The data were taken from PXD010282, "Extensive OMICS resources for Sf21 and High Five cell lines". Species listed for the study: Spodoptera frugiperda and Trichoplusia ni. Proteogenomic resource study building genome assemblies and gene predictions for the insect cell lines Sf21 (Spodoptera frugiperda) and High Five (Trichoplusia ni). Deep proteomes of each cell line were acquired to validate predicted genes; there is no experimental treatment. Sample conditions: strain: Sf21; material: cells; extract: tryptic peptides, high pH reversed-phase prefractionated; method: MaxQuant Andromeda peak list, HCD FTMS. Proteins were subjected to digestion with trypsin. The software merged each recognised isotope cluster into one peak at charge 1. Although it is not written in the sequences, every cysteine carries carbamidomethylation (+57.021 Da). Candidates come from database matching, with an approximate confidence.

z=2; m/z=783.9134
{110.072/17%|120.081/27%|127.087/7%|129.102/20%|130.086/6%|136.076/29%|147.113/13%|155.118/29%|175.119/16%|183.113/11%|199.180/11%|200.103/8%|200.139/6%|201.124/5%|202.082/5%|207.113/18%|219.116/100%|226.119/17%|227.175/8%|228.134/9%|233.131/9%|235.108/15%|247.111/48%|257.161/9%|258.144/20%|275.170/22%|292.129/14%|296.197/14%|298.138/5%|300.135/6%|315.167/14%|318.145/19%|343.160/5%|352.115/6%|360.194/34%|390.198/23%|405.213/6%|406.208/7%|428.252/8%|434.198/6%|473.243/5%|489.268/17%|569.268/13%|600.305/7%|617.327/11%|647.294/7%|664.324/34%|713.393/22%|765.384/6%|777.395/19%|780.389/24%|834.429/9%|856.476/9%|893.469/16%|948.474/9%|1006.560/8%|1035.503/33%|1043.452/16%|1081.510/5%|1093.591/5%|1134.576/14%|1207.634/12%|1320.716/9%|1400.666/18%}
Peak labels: y1 at 147.113; y2 at 275.170; y3 at 390.198; y4 at 489.268; y5 at 617.327; y6 at 780.389; y7 at 893.469; y8 at 1006.560; y9 at 1093.591; y10 at 1207.634; y11 at 1320.716; b2 at 247.111; b3 at 360.194; y1-18 at 129.102; y1-17 at 130.086; y2-18 at 257.161; y2-17 at 258.144; y5-17 at 600.305; b2-64 at 183.113; b3-64 at 296.197; a2 at 219.116; int LL-28 at 199.180; int LN-28 at 200.139; int SL at 201.124; int NS at 202.082; int LL at 227.175; int LN at 228.134; int YQ at 292.129; int LNS at 315.167; int QVD at 343.160; int LYQ at 405.213; int LNSL at 428.252; Imm-Y at 136.076
Candidate: M(ox)VLNSLLYQVDQK
Assignment confidence: firm, 99%
Elemental formula: C69H115N17O22S | Theoretical neutral mass: 1565.8123 Da | Share of listed intensity explained: 56% | Cleavages seen: 11 of 12 | Order not fixed by the main ion series: M1-V2